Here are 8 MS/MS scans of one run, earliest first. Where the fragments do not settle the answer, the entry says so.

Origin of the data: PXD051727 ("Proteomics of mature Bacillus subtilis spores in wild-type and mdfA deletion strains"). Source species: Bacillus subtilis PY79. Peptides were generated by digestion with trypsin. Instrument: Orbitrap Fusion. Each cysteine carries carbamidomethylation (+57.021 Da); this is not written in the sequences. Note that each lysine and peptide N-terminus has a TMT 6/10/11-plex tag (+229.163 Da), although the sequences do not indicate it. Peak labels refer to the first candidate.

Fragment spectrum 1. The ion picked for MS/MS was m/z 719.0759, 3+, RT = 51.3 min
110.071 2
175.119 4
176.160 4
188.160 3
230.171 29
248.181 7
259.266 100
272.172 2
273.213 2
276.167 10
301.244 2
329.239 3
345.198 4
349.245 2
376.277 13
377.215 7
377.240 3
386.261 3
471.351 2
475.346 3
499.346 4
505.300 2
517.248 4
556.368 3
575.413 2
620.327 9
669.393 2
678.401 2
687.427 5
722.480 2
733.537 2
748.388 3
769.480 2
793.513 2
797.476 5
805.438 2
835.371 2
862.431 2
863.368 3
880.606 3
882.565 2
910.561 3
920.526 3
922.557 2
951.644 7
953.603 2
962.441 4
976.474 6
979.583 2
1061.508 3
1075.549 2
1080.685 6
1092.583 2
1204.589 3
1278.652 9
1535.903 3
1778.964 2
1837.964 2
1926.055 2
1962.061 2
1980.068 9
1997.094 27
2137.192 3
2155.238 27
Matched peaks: 376.277 is y1 +K, 733.537 is y2 +K, 880.606 is y3 +F, 951.644 is y4 +A, 1080.685 is y5 +E, 1535.903 is y9, 377.240 is b1 +F, 505.300 is b2 +Q, 620.327 is b3 +D, 748.388 is b4 +Q, 862.431 is b5 +N, 976.474 is b6 +N, 1075.549 is b7 +V, 1204.589 is b8 +E, 349.245 is a1, 230.171 is intact tag
Best hit: FQDQNNVEAFKK
Est. probability: 99%
Runners-up: none
Mass error: +0.8 ppm; Backbone bonds with an ion: 11 of 11

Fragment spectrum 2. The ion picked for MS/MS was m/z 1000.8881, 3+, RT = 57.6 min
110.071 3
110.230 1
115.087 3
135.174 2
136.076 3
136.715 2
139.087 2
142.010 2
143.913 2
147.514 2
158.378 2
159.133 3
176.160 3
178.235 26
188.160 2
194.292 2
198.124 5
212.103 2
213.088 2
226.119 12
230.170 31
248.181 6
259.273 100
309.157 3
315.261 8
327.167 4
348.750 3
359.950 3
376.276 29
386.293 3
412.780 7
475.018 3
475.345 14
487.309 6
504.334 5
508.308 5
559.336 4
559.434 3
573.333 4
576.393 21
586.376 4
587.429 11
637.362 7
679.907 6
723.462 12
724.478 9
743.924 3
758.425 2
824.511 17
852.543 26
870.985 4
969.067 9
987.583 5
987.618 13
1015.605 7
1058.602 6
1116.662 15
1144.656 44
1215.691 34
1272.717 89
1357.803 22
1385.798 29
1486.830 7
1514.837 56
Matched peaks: 376.276 is y1 +K, 475.345 is y2 +V, 576.393 is y3 +T, 723.462 is y4 +F, 824.511 is y5 +T, 987.583 is y6 +Y, 1058.602 is y7 +A, 587.429 is b1 +K, 852.543 is b3 +HQ, 1015.605 is b4 +Y, 508.308 is b4^2+, 1144.656 is b5 +E, 1215.691 is b6 +A, 1272.717 is b7 +G, 1385.798 is b8 +L, 1514.837 is b9 +E, 559.434 is a1, 987.618 is a4, 1116.662 is a5, 1357.803 is a8, 198.124 is internal-PQ-CO, 226.119 is internal-PQ, 309.157 is internal-PQT-H2O, 327.167 is internal-PQT, 110.071 is imm. H, 136.076 is imm. Y, 230.170 is intact tag
Best hit: KHQYEAGLEPQTTAYTFTVK picked at isotope +1
Est. probability: 95%
Runners-up: none
Backbone bonds with an ion: 15 of 19

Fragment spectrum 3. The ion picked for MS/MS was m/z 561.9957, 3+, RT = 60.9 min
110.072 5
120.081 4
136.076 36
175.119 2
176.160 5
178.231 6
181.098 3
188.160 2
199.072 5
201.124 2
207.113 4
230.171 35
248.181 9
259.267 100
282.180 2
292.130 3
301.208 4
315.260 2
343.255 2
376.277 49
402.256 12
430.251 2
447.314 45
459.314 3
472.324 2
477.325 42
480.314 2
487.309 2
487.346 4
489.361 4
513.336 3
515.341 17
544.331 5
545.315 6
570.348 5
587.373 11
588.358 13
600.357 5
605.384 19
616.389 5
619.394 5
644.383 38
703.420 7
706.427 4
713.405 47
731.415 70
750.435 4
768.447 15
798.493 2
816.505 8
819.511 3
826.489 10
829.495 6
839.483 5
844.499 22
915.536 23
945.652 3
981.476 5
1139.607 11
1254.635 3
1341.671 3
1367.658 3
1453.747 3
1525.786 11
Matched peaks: 376.277 is y1 +K, 477.325 is y2 +T, 605.384 is y3 +Q, 768.447 is y4 +Y, 839.483 is y5 +A, 301.208 is b1 +A, 402.256 is b2 +T, 515.341 is b3 +L, 644.383 is b4 +E, 731.415 is b5 +S, 844.499 is b6 +L, 915.536 is b7 +A, 459.314 is y2-H2O, 587.373 is y3-H2O, 588.358 is y3-NH3, 750.435 is y4-H2O, 713.405 is b5-H2O, 826.489 is b6-H2O, 487.346 is a3, 616.389 is a4, 703.420 is a5, 816.505 is a6, 201.124 is internal-SL, 292.130 is internal-YQ, 136.076 is imm. Y, 230.171 is intact tag
Best hit: ATLESLAYQTK picked at isotope +1
Est. probability: 99%
Runners-up: none
Backbone bonds with an ion: 10 of 10

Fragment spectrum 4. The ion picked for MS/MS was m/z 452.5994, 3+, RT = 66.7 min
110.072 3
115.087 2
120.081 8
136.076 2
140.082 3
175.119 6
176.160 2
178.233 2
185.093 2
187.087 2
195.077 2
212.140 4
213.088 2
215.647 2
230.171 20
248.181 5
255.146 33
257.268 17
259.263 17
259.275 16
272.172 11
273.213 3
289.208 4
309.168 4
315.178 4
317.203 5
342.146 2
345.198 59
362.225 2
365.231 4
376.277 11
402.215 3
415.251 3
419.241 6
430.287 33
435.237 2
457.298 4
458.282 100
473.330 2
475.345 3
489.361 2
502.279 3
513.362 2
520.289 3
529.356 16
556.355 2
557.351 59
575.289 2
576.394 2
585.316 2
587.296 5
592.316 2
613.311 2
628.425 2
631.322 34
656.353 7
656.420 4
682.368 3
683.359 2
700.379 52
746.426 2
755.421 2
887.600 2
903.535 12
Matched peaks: 175.119 is y1 +R, 272.172 is y2 +P, 419.241 is y3 +F, 520.289 is y4 +T, 700.379 is y6 +PT(-h2o), 345.198 is b1 +D, 458.282 is b2 +I, 557.351 is b3 +V, 656.420 is b4 +V, 255.146 is y2-NH3, 402.215 is y3-NH3, 502.279 is y4-H2O, 585.316 is y5-H2O, 682.368 is y6-H2O, 683.359 is y6-NH3, 317.203 is a1, 430.287 is a2, 529.356 is a3, 628.425 is a4, 185.093 is internal-T(-h2o)T, 120.081 is imm. F, 230.171 is intact tag
Best hit: DIVVPT(-h2o)TFPR
Est. probability: 75%
Runners-up: DIVVPTT(-h2o)FPR, 10%
The site of the modification is ambiguous.

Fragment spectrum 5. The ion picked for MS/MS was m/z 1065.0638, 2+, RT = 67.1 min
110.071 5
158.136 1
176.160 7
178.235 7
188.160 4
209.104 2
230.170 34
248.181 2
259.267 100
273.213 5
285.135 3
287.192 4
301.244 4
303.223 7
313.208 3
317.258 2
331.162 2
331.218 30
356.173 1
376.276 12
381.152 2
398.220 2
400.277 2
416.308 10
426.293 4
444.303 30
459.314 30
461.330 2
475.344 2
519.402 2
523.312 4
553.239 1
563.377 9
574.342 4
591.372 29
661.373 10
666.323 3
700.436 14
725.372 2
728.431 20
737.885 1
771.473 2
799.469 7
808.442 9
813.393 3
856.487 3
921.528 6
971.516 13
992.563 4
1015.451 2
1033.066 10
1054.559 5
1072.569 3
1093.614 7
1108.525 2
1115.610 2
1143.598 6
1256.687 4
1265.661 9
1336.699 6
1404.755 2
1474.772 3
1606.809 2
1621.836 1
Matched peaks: 376.276 is y1 +K, 523.312 is y2 +M(ox), 725.372 is y4 +SD, 331.218 is b1 +T, 444.303 is b2 +I, 591.372 is b3 +F, 728.431 is b4 +H, 799.469 is b5 +A, 856.487 is b6 +G, 971.516 is b7 +D, 1072.569 is b8 +T, 1143.598 is b9 +A, 1256.687 is b10 +L, 459.314 is y2-CH4SO, 574.342 is y3-CH4SO, 661.373 is y4-CH4SO, 808.442 is y5-CH4SO, 921.528 is y6-CH4SO, 992.563 is y7-CH4SO, 1093.614 is y8-CH4SO, 1265.661 is y10-CH4SO, 1336.699 is y11-CH4SO, 426.293 is b2-H2O, 1054.559 is b8-H2O, 303.223 is a1, 416.308 is a2, 563.377 is a3, 700.436 is a4, 771.473 is a5, 1115.610 is a9, 356.173 is internal-FHA, 381.152 is internal-HAGD, 398.220 is internal-IFH, 110.071 is imm. H, 230.170 is intact tag
Best hit: TIFHAGDTALFSDM(ox)K picked at isotope +1
Est. probability: 99%
Runners-up: none
Backbone bonds with an ion: 13 of 14

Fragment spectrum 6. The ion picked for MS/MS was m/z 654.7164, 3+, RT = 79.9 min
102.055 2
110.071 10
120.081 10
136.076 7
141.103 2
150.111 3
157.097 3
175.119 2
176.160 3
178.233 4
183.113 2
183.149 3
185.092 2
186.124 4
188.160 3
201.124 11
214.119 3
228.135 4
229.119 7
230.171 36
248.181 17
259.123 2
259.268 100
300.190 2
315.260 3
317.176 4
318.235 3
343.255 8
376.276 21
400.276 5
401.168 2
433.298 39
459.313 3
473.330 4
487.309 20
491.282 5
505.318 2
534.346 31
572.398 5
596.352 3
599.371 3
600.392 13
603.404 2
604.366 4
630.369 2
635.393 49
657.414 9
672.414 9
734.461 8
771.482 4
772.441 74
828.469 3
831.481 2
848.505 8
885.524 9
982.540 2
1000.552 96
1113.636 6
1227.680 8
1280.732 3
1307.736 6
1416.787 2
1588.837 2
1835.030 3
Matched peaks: 376.276 is y1 +K, 433.298 is y2 +G, 534.346 is y3 +T, 635.393 is y4 +T, 734.461 is y5 +V, 848.505 is y6 +N, 343.255 is b1 +L, 400.276 is b2 +G, 487.309 is b3 +S, 600.392 is b4 +I, 657.414 is b5 +G, 772.441 is b6 +D, 885.524 is b7 +I, 1000.552 is b8 +D, 1113.636 is b9 +I, 1227.680 is b10 +N, 831.481 is y6-NH3, 982.540 is b8-H2O, 315.260 is a1, 459.313 is a3, 572.398 is a4, 183.113 is internal-SI-H2O, 186.124 is internal-NV-CO, 201.124 is internal-SI, 214.119 is internal-NV, 228.135 is internal-IN, 229.119 is internal-DI, 401.168 is internal-GDID, 230.171 is intact tag
Best hit: LGSIGDIDINVTTGK picked at isotope +1
Est. probability: 99%
Runners-up: none
Backbone bonds with an ion: 14 of 14

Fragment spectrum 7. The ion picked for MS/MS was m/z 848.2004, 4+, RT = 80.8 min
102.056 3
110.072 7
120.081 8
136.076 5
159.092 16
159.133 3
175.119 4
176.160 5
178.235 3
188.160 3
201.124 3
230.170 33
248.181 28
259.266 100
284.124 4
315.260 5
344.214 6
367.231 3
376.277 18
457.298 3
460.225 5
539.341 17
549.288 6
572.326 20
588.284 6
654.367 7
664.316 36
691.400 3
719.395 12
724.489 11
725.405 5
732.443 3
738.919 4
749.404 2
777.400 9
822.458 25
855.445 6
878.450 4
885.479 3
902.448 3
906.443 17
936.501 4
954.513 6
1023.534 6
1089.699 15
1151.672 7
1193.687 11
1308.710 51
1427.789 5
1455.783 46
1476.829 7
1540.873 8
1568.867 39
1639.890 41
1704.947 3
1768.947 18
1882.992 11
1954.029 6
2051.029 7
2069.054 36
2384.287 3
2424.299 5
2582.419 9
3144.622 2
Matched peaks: 376.277 is y1 +K, 539.341 is y2 +Y, 654.367 is y3 +D, 725.405 is y4 +A, 822.458 is y5 +P, 936.501 is y6 +N, 1023.534 is y7 +S, 367.231 is b1 +H, 724.489 is b2 +K, 1193.687 is b6, 1308.710 is b7 +D, 1455.783 is b8 +F, 1568.867 is b9 +L, 1639.890 is b10 +A, 1768.947 is b11 +E, 1882.992 is b12 +N, 1954.029 is b13 +A, 2069.054 is b14 +D, 902.448 is y15-NH3^2+, 719.395 is b8-H2O^2+, 2051.029 is b14-H2O, 1427.789 is a8, 1540.873 is a9, 201.124 is internal-IS, 284.124 is internal-PAD, 102.056 is imm. E, 110.072 is imm. H, 120.081 is imm. F, 136.076 is imm. Y, 159.092 is imm. W, 230.170 is intact tag
Best hit: HKPWADDFLAENADIAISNPADYK picked at isotope +1
Est. probability: 99%
Runners-up: none
Backbone bonds with an ion: 18 of 23

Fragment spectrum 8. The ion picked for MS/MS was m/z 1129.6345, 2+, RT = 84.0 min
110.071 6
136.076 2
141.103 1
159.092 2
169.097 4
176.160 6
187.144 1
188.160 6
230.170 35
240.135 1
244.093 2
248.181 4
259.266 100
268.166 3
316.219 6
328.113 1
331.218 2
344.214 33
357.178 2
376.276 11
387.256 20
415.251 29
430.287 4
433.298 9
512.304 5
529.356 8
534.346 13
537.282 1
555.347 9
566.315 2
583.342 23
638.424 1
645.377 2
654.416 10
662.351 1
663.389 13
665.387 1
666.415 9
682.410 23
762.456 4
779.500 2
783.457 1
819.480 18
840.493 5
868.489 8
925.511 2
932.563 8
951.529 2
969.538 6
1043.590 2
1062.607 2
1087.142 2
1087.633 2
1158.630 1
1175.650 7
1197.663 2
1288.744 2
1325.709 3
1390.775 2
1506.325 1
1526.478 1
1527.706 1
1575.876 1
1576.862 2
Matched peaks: 376.276 is y1 +K, 433.298 is y2 +G, 534.346 is y3 +T, 663.389 is y4 +E, 762.456 is y5 +V, 819.480 is y6 +G, 932.563 is y7 +I, 1175.650 is y9 +NE, 1288.744 is y10 +L, 1575.876 is y12 +WT, 344.214 is b1 +N, 415.251 is b2 +A, 512.304 is b3 +P, 583.342 is b4 +A, 682.410 is b5 +V, 868.489 is b6 +W, 969.538 is b7 +T, 1325.709 is b10 +LNE, 645.377 is y4-H2O, 1043.590 is y8-H2O, 1158.630 is y9-NH3, 566.315 is b4-NH3, 665.387 is b5-NH3, 951.529 is b7-H2O, 1576.862 is b13-H2O, 316.219 is a1, 387.256 is a2, 555.347 is a4, 654.416 is a5, 840.493 is a6, 141.103 is internal-AP-CO, 169.097 is internal-AP, 240.135 is internal-APA, 244.093 is internal-NE, 268.166 is internal-PAV, 357.178 is internal-LNE, 159.092 is imm. W, 230.170 is intact tag
Best hit: NAPAVWTLNEIGVETGK picked at isotope +1
Est. probability: 99%
Runners-up: none
Backbone bonds with an ion: 15 of 16